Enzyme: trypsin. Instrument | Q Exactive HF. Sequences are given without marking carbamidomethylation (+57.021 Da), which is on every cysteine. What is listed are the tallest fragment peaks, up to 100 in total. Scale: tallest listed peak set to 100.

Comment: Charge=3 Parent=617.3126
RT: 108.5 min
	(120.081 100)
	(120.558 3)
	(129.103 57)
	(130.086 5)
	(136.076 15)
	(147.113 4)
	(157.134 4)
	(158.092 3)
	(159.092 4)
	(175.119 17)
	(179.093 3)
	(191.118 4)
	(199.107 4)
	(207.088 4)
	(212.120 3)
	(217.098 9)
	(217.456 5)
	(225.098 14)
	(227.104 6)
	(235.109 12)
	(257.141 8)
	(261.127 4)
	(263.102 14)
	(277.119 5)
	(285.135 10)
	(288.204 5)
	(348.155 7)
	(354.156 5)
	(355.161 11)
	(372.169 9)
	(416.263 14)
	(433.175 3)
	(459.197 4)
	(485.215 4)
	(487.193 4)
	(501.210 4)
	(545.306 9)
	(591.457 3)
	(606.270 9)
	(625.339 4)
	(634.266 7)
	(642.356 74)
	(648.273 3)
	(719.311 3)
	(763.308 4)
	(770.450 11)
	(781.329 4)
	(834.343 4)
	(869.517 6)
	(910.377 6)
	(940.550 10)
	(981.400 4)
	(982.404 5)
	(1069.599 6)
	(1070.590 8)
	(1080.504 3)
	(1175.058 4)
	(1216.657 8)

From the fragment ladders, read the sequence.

Precursor at m/z 617.3126 and 3+, hence neutral mass 1848.916 Da.

y ladder, read from the C-terminal end, beginning with water plus a proton (19.018):
y1 175.119: +156.101 = R
y2 288.204: +113.085 = L/I
y3 416.263: +128.059 = Q
y4 545.306: +129.043 = E
y5 642.356: +97.050 = P
y6 770.450: +128.094 = K
y7 869.517: +99.067 = V
y8 940.550: +71.033 = A
y9 1069.599: +129.049 = E
y10 1216.657: +147.058 = F
The gap from the last y ion to the whole peptide (MH+) is 633.27, which corresponds to an open gap

b ladder (N-terminus first), start = proton (1.007):
b2 263.102: +262.095 = a gap consistent with D + F, or M + M
b ion 634.266: +371.164 = an open gap
b ion 781.329: +147.063 = F
b ion 910.377: +129.048 = E
b ion 981.400: +71.023 = A

That gives [262.095 Da][371.164 Da]FEAVKPEQLR; these steps do not settle the rest. L is written for L/I.

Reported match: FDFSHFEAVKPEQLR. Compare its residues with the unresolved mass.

- FD: calculated 262.095, observed 262.095
- FSH: calculated 371.159, observed 371.164
Whole peptide: calculated 1848.916 Da, measured 1848.916.

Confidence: 0.99
Ion assignments:
imm. F 120.081
y1-NH3 158.092
y1 175.119
int. PE-CO 199.107
int. SH-H2O 207.088
int. SH 225.098
int. PE 227.104
a2 235.109
int. HF-CO 257.141
b2 263.102
int. FE 277.119
int. HF 285.135
y2 288.204
int. FEA 348.155
int. FSH-H2O 354.156
int. PEQ 355.161
int. FSH 372.169
y3 416.263
int. HFEA 485.215
int. DFSH 487.193
int. SHFE 501.210
y4 545.306
a5 606.270
y5-NH3 625.339
b5 634.266
y5 642.356
b6-H2O 763.308
y6 770.450
b6 781.329
y7 869.517
b7 910.377
y8 940.550
b8 981.400
b8 M+1 982.404
y9 1069.599
y10 1216.657